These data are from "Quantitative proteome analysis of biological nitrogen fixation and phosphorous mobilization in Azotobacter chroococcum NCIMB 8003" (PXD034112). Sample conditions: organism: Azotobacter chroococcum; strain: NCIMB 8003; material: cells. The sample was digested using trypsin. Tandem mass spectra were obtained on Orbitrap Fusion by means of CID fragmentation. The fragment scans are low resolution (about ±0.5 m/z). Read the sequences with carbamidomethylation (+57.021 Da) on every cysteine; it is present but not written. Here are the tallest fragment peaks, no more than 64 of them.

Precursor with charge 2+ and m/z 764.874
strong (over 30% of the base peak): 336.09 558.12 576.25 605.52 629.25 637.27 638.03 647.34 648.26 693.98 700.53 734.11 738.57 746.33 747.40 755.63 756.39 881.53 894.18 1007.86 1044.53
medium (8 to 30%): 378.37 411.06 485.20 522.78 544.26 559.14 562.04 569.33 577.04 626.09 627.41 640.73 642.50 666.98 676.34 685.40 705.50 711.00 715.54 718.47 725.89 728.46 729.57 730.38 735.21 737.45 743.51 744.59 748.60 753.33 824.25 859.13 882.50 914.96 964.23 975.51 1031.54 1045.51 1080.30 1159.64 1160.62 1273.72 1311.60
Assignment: AALNDYFERACAK [very high]
PTMs: only the fixed ones | Calculated monoisotopic mass: 1527.7140 Da | Matched intensity: 28% | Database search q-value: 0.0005 | Precursor neutral mass: 1527.733 Da | Residues whose order the peaks leave open: R9-A10, A12-K13
Identified fragments: 378.37 = y3; 485.20 = b5; 522.78 = y8++; 605.52 = y5; 637.27 = y10++; 693.98 = y11++; 734.11 = y6; 735.21 = y6 M+1; 755.63 = p-H2O++; 881.53 = y7; 882.50 = y7 M+1; 1044.53 = y8; 1045.51 = y8 M+1; 1159.64 = y9; 1273.72 = y10; 1311.60 = b11